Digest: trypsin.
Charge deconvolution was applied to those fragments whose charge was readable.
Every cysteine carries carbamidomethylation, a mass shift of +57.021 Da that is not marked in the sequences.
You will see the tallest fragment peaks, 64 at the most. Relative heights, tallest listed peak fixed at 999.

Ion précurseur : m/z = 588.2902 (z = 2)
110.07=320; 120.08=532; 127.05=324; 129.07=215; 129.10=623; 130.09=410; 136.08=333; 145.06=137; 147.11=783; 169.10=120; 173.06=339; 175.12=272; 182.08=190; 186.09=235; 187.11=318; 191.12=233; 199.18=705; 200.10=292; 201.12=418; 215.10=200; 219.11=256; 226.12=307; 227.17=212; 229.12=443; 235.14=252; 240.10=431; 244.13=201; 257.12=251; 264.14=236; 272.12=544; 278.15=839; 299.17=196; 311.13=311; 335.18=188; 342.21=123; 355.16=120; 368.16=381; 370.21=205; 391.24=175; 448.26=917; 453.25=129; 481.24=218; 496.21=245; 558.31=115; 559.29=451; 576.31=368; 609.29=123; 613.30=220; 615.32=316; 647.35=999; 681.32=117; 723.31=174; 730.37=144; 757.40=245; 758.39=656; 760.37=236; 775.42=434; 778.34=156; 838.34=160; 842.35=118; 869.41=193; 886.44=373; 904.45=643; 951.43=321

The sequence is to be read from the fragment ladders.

With m/z 588.2902 and charge 2+, the precursor has a neutral mass of 1174.566 Da.

y series, reading in from the C-terminus, initial value water plus a proton (19.018):
y1 147.11: +128.09 = K
y2 278.15: +131.04 = M
y3 391.24: +113.09 = L/I
y4 448.26: +57.02 = G
y5 576.31: +128.05 = Q
y6 647.35: +71.04 = A
y7 775.42: +128.07 = Q
y8 904.45: +129.03 = E
How far from the last y ion to MH+? 271.12 = a gap that fits D + R (order open)

b-ion ladder, read starting at the N-terminus, from a single proton (1.007):
b2 173.06: +172.05 = a gap that fits D + G (order open)
b3 272.12: +99.06 = V

Result: [gap 172.05]VEQAQGLMK, incomplete where a mass is shown. L stands for leucine or isoleucine, which have the same mass.

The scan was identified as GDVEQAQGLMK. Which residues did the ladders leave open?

GD weighs 172.048, for the gap of 172.05.
Calculated mass 1174.565 Da; observed 1174.566 Da.

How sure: 99%
Marked peaks:
129.10  y1-H2O
130.09  y1-NH3
145.06  a2
147.11  y1
173.06  b2
244.13  a3
272.12  b3
278.15  y2
299.17  int QGL
370.21  int AQGL
391.24  y3
448.26  y4
559.29  y5-NH3
576.31  y5
647.35  y6
758.39  y7-NH3
775.42  y7
886.44  y8-H2O
904.45  y8